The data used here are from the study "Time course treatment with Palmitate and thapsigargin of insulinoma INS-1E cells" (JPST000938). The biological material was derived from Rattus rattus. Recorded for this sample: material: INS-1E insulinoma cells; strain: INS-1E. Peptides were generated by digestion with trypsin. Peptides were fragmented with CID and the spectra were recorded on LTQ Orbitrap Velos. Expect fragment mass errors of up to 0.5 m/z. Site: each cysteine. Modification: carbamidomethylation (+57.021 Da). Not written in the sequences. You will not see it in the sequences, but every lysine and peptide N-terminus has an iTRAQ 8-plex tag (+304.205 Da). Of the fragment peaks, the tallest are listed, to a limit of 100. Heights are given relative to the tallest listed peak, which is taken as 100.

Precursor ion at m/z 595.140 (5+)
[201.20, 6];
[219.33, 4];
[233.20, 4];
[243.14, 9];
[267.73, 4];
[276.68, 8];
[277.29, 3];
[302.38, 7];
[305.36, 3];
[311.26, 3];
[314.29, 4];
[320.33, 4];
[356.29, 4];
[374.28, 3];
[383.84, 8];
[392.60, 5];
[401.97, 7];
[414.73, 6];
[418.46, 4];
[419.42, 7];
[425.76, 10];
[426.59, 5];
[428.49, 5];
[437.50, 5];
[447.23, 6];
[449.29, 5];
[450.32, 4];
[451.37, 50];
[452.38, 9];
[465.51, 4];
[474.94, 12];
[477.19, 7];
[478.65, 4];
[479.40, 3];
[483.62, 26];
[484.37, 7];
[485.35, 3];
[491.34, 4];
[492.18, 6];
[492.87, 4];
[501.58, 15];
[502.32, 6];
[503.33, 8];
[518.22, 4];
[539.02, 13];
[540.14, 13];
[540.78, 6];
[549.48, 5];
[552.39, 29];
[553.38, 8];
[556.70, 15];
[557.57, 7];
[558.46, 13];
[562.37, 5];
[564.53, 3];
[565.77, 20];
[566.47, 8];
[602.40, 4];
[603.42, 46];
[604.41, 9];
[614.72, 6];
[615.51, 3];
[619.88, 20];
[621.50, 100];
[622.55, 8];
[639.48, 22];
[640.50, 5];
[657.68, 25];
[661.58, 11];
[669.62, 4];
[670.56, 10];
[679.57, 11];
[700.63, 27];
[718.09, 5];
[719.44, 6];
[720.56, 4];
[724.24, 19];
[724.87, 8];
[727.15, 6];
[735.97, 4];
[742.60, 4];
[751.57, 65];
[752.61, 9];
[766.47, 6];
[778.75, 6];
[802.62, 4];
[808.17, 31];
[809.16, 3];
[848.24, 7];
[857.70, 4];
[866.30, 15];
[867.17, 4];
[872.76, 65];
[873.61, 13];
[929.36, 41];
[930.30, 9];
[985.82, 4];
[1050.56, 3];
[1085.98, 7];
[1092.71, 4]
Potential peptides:
- LKDFEPYLEILEAYSTK 99%
Modified residues: only the fixed ones; Explained intensity: 45%; Backbone bonds with an ion: 12 of 16; From protein: Sphingosine-1-phosphate lyase 1 (Sgpl1, Q8CHN6); Order not fixed by the main ion series: F4-E5, P6-Y7, L11-A13
Annotation: y1 +K at 451.37, y2 +T at 552.39, y3 +S at 639.48, y4 +Y at 802.62, y7²⁺ +LEA at 558.46, y9²⁺ +EI at 679.57, y10²⁺ +L at 735.97, y12²⁺ +PY at 866.30, b1 +L at 418.46, b2²⁺ +K at 425.76, b3²⁺ +D at 483.62, b5²⁺ +FE at 621.50, b7²⁺ +PY at 751.57, b8²⁺ +L at 808.17, b9²⁺ +E at 872.76, b10²⁺ +I at 929.36, y1 isotope at 452.38, y2 isotope at 553.38, y3 isotope at 640.50